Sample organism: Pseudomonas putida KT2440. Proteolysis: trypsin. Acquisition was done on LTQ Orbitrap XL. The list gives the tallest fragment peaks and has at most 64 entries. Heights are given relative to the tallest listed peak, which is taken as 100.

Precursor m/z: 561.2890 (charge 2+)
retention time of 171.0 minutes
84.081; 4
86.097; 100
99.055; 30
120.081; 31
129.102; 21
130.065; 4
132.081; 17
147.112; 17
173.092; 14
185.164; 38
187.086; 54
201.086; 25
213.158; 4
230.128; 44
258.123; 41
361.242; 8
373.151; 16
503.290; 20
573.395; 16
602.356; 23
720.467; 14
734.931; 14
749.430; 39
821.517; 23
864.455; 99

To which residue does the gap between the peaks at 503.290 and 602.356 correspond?
The step is 99.066; valine (V) has residue mass 99.068 and matches it.

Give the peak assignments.
y4 at 503.29, y5 +V at 602.36, y6 +F at 749.43, y7 +D at 864.46, b2 +AW at 258.12, b3 +D at 373.15, a2 at 230.13, imm L/I at 86.10, imm F at 120.08

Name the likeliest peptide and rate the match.
AWDFVQLSR - 99%

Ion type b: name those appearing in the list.
b2 and b3.

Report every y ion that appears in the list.
y4, y5, y6 and y7.

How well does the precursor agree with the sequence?
-2.8 ppm, based on a calculated m/z of 561.2905.